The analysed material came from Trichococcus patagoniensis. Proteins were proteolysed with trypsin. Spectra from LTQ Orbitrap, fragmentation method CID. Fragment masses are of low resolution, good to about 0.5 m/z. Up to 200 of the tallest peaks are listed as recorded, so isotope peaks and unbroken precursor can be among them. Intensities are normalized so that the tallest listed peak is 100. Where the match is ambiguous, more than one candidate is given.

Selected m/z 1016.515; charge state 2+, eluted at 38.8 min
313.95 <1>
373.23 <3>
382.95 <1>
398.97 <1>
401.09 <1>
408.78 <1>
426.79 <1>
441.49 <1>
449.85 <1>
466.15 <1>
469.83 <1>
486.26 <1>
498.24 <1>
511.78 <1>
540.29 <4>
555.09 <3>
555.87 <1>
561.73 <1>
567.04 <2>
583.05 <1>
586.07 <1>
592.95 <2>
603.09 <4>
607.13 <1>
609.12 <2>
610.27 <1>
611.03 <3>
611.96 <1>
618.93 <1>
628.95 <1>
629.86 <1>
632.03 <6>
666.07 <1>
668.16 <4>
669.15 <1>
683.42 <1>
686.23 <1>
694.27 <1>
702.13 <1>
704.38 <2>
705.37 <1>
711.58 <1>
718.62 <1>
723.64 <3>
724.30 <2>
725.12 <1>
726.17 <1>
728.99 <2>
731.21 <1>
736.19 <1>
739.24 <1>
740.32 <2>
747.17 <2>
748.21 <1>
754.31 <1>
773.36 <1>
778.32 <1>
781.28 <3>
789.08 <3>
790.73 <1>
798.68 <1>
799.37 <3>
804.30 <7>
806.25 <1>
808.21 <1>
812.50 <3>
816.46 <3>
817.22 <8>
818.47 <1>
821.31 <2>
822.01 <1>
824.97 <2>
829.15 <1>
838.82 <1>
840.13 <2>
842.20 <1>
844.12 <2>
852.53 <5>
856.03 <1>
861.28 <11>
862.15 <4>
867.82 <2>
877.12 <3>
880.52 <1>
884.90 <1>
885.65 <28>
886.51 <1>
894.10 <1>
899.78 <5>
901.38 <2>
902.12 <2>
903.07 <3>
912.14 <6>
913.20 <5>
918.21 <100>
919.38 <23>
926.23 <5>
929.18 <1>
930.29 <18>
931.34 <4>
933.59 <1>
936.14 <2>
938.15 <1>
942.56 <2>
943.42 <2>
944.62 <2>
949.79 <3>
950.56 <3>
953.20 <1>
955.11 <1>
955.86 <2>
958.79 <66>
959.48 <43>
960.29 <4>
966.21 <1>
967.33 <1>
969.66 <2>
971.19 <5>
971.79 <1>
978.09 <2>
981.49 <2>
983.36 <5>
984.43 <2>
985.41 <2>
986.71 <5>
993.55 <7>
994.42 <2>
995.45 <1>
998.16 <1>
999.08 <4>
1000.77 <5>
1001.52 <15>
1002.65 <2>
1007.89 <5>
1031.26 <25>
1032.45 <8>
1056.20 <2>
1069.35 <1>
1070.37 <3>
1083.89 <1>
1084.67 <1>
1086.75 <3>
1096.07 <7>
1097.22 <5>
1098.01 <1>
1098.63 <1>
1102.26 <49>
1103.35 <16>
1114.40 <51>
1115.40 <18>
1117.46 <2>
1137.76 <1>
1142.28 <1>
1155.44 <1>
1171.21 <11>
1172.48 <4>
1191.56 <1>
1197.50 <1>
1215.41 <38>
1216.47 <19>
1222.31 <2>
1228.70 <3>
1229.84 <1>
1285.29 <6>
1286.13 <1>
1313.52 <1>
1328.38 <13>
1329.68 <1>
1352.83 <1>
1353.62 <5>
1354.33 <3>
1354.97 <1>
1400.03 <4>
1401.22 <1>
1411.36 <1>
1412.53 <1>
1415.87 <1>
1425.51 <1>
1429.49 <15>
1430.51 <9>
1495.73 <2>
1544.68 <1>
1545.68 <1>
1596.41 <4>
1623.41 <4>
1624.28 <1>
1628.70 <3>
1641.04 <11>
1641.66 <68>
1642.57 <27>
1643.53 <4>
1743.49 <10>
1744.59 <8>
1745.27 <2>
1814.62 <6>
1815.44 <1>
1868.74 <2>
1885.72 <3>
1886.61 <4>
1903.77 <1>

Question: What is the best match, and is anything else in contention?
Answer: DFKPDTIIAIGGGS[+27.9949]PMDAAK (good)

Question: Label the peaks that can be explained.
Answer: 603.09: b5, 632.03: y6, 747.17: y7, 748.21: y7 M+1, 804.30: y8, 817.22: b7, 844.12: y9-NH3, 861.28: y9, 862.15: y9 M+1, 885.65: y18²⁺, 918.21: y10, 919.38: y10 M+1, 930.29: b8, 931.34: b8 M+1, 958.79: y19²⁺, 983.36: b9-H2O, 1001.52: b9, 1002.65: b9 M+1, 1031.26: y11, 1032.45: y11 M+1, 1102.26: y12, 1103.35: y12 M+1, 1114.40: b10, 1115.40: b10 M+1, 1215.41: y13, 1216.47: y13 M+1, 1328.38: y14, 1429.49: y15, 1430.51: y15 M+1, 1628.70: b16, 1641.66: y17, 1642.57: y17 M+1, 1743.49: b17, 1744.59: b17 M+1, 1814.62: b18, 1815.44: b18 M+1, 1885.72: b19, 1886.61: b19 M+1

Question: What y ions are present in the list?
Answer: y6, y7, y8, y9, y10, y11, y12, y13, y14, y15, y17, y18 and y19.